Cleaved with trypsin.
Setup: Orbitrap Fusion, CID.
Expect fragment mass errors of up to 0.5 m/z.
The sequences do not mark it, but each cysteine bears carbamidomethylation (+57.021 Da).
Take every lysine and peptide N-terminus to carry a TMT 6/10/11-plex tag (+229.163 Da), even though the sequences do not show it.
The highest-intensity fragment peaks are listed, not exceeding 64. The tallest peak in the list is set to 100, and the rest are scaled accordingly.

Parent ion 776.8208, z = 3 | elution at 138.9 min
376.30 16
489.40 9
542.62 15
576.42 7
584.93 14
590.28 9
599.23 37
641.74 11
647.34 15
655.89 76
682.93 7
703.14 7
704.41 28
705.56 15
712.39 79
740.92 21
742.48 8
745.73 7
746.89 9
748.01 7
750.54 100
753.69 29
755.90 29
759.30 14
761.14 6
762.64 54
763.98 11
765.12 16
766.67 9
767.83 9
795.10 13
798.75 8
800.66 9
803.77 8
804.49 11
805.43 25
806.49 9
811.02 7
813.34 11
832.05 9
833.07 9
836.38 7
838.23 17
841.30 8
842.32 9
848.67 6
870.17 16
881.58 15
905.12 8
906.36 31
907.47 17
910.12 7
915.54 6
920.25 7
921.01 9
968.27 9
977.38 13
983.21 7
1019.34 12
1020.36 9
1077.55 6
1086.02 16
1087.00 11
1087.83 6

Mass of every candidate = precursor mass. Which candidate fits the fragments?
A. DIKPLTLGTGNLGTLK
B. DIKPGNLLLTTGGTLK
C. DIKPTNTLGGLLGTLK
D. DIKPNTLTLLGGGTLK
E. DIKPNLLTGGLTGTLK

B, which is DIKPGNLLLTTGGTLK. Count the b and y ions that match: 8 for A, 18 for B, 8 for C, 11 for D and 10 for E.

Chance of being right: 99%
Fragment ions: 376.30 = y1; 489.40 = y2; 590.28 = y3; 647.34 = y4; 704.41 = y5; 805.43 = y6; 906.36 = y7; 599.23 = b7 2+; 655.89 = b8 2+; 712.39 = b9 2+; 762.64 = b10 2+; 870.17 = b13 2+; 921.01 = b14 2+; 977.38 = b15 2+; 705.56 = y5 13C; 806.49 = y6 13C; 907.47 = y7 13C